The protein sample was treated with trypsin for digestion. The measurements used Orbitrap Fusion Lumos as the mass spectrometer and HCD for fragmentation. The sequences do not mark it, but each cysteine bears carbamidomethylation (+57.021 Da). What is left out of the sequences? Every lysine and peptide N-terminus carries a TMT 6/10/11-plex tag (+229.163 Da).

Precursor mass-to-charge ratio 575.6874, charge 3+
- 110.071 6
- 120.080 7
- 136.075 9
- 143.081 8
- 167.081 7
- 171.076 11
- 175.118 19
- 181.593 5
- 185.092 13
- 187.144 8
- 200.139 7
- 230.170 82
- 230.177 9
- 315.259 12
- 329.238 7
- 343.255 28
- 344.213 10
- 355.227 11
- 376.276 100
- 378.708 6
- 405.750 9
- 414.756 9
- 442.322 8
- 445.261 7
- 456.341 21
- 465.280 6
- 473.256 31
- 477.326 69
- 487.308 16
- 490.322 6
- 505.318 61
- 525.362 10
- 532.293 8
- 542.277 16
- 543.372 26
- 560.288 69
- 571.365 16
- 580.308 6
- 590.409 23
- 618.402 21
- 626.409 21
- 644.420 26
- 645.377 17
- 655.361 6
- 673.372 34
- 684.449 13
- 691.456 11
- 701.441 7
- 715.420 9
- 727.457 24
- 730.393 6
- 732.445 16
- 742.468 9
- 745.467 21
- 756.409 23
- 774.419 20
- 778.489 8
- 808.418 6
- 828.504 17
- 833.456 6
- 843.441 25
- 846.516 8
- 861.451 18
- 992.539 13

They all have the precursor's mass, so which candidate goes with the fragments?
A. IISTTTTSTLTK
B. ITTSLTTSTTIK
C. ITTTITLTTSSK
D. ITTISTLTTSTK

(A)
For the b and y ions, the match counts are 11 for A, 7 for B, 2 for C and 5 for D.

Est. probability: 99%
Matched peaks: y1 376.276, y2 477.326, y3 590.409, y4 691.456, y5 778.489, b1 343.255, b2 456.341, b3 543.372, b4 644.420, b5 745.467, b6 846.516, b3-H2O 525.362, b4-H2O 626.409, b5-H2O 727.457, b6-H2O 828.504, a1 315.259, tag ion 230.170
Probably co-isolated: NESLTSMNLEK (3+, m/z 575.32): b2 473.256, y2 505.318, b3 560.288, y3 618.402, b4 673.372, y4 732.445, b5 774.419, b6 861.451